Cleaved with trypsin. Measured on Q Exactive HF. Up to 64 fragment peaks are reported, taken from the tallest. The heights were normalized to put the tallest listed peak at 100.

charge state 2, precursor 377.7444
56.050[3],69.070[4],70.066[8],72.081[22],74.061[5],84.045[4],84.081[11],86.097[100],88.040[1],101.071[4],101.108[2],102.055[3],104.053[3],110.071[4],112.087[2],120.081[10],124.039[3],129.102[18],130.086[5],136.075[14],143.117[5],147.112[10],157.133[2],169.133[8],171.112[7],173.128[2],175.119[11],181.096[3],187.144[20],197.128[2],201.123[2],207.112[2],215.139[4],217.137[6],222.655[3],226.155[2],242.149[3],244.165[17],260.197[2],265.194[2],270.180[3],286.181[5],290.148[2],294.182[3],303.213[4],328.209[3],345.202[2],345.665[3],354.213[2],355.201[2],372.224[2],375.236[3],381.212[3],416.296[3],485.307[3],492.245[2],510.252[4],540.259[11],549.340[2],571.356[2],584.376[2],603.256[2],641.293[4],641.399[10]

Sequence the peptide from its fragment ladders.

Taking the precursor at m/z 377.7444 with its charge of 2+, we get a neutral mass of 753.474 Da.

y series, reading in from the C-terminus, initial value water plus a proton (19.018):
y1 147.112: +128.094 = K
y2 244.165: +97.053 = P
y3 372.224: +128.059 = Q
y4 485.307: +113.083 = L/I
y5 584.376: +99.069 = V
y6 641.399: +57.023 = G
From the last y ion to the whole peptide (MH+): 113.08 = L/I

b series, N-terminal end first, starting from the mass of a proton (1.007):
b2 171.112: +170.105 = a gap (could be A + V, or G + L/I, in either order)
b3 270.180: +99.068 = V

Match = IGVLQPK, mass (calc.) = 753.475 Da. The mass differences alone cannot distinguish L from I.

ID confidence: 99%
Matched peaks:
| m/z | ion |
|---|---|
| 86.097 | immonium L/I |
| 72.081 | immonium V |
| 129.102 | y(1)-H2O+ |
| 244.165 | y(2)+ |
| 84.081 | immonium K-NH3 |
| 641.399 | y(6)+ |
| 147.112 | y(1)+ |
| 70.066 | immonium P |
| 171.112 | b(2)+ |
| 143.117 | a(2)+ |
| 130.086 | y(1)-NH3+ |
| 101.071 | immonium Q |
| 84.045 | immonium Q-NH3 |
| 485.307 | y(4)+ |
| 242.149 | internal LQ |
| 270.180 | b(3)+ |
| 584.376 | y(5)+ |
| 354.213 | y(3)-H2O+ |
| 372.224 | y(3)+ |
| 226.155 | y(2)-H2O+ |
| 355.201 | y(3)-NH3+ |
| 101.108 | immonium K |